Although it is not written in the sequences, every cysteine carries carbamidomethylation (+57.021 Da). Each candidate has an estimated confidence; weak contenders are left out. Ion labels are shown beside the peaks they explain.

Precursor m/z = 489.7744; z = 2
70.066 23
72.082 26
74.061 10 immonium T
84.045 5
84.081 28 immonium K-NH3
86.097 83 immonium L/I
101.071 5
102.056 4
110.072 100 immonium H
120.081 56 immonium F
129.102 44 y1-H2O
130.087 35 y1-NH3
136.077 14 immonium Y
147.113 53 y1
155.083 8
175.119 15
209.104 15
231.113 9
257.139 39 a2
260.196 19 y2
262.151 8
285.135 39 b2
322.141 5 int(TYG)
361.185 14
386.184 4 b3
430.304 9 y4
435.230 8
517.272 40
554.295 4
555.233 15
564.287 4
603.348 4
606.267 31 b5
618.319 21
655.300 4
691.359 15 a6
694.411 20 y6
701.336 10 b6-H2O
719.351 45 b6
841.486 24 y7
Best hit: HFTYGLIK
Conf.: 99%
Molecular formula: C48H71N11O11
Precursor error: +0.8 ppm
Intensity explained: 75%
Precursor neutral mass: 977.534 Da
Specificity: one end was not made by the enzyme

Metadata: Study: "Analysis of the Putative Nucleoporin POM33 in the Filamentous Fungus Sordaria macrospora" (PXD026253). This sample is of Sordaria macrospora origin. Protein digestion was performed with trypsin. Mass spectrometer used: Q Exactive HF. Charge deconvolution was applied to those fragments whose charge was readable.